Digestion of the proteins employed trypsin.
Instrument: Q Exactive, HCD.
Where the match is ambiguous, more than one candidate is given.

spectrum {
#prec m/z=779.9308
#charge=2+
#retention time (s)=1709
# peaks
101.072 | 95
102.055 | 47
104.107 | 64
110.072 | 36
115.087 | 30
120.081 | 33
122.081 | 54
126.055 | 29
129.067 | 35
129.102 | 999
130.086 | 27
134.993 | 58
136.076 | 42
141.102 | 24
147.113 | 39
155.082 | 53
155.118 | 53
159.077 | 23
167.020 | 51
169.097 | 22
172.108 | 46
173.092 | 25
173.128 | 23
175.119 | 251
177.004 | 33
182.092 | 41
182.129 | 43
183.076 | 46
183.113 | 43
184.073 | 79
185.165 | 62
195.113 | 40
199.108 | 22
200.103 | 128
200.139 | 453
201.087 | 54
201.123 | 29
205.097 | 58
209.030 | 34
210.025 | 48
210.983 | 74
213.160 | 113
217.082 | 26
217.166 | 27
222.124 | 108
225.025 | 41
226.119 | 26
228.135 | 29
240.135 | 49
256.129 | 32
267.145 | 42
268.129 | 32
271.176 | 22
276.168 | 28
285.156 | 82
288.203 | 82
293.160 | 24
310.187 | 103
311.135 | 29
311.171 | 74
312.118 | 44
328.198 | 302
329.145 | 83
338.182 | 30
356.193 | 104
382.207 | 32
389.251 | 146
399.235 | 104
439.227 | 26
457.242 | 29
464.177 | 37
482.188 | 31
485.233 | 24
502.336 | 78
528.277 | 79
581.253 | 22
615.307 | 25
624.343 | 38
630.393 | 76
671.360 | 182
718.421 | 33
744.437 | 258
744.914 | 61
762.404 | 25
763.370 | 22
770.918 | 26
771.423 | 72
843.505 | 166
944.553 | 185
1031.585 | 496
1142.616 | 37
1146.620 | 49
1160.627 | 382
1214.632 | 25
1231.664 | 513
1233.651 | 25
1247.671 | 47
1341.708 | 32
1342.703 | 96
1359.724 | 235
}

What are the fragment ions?
175.119 -> y1 +R; 288.203 -> y2 +I; 389.251 -> y3 +T; 502.336 -> y4 +L; 630.393 -> y5 +Q; 744.437 -> y6 +N; 843.505 -> y7 +V; 944.553 -> y8 +T; 1031.585 -> y9 +S; 1160.627 -> y10 +E; 1231.664 -> y11 +A; 1359.724 -> y12 +Q; 200.139 -> b2 +AK; 328.198 -> b3 +Q; 399.235 -> b4 +A; 528.277 -> b5 +E; 615.307 -> b6 +S; 271.176 -> y2-NH3; 1142.616 -> y10-H2O; 1214.632 -> y11-NH3; 1341.708 -> y12-H2O; 1342.703 -> y12-NH3; 671.360 -> y12-H2O++; 182.129 -> b2-H2O; 183.113 -> b2-NH3; 310.187 -> b3-H2O; 311.171 -> b3-NH3; 382.207 -> b4-NH3; 771.423 -> precursor-NH3++; 172.108 -> internal QA-CO; 173.092 -> internal AE-CO; 173.128 -> internal TV-CO; 183.076 -> internal AE-H2O; 200.103 -> internal QA; 201.087 -> internal AE; 201.123 -> internal TV; 217.082 -> internal ES; 311.135 -> internal QAE-H2O; 329.145 -> internal QAE; 356.193 -> internal NQL; 457.242 -> internal KQAE; 101.072 -> Q immonium; 102.055 -> E immonium

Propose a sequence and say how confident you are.
1) AKQAESTVNQLTIR, probability 0.99

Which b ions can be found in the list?
b2, b3, b4, b5 and b6.

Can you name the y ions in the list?
y1, y2, y3, y4, y5, y6, y7, y8, y9, y10, y11 and y12.

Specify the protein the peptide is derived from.
Uncharacterized protein (BOX15_Mlig010720g2, A0A267EM05), residues 389 to 402 (not unique: other genes encoding it, 3).